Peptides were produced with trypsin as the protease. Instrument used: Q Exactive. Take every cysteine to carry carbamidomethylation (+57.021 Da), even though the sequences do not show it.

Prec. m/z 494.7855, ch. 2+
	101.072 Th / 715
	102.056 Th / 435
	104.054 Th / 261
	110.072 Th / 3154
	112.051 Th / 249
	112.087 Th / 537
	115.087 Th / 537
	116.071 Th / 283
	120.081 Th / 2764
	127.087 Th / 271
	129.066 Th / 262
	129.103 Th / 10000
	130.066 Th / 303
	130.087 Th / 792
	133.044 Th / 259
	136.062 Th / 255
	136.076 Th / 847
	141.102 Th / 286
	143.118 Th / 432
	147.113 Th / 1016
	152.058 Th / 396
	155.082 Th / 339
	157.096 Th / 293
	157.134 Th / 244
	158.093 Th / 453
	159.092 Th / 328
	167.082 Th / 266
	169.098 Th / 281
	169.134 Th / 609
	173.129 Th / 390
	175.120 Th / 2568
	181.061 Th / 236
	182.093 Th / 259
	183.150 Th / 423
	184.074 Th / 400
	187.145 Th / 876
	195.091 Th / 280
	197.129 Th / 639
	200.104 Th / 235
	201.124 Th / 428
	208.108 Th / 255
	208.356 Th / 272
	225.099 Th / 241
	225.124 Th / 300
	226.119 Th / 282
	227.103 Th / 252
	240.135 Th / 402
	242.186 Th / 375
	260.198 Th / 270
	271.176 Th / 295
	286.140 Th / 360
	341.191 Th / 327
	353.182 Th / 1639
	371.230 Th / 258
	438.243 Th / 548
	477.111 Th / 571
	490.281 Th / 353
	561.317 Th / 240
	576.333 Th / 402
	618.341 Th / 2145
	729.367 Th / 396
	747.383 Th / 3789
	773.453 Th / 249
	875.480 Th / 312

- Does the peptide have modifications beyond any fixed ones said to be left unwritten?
  Nope.

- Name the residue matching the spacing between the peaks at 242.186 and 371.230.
  Observed 129.044, residue mass 129.043, matched to glutamate (E).

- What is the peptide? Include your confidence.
  * IKEGAAMIR [almost certain]

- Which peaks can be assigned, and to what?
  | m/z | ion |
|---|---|
| 175.120 | y1 |
| 490.281 | y4 |
| 561.317 | y5 |
| 618.341 | y6 |
| 747.383 | y7 |
| 875.480 | y8 |
| 438.243 | y8++ |
| 242.186 | b2 |
| 371.230 | b3 |
| 158.093 | y1-NH3 |
| 271.176 | y2-NH3 |
| 729.367 | y7-H2O |
| 200.104 | internal-GAA |
| 102.056 | immonium E |
| 104.054 | immonium M |
| 112.087 | immonium R-NH3 |

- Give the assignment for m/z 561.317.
  What appears at m/z 561.317 is y5, namely the last 5 residues (AAMIR), charge 1+.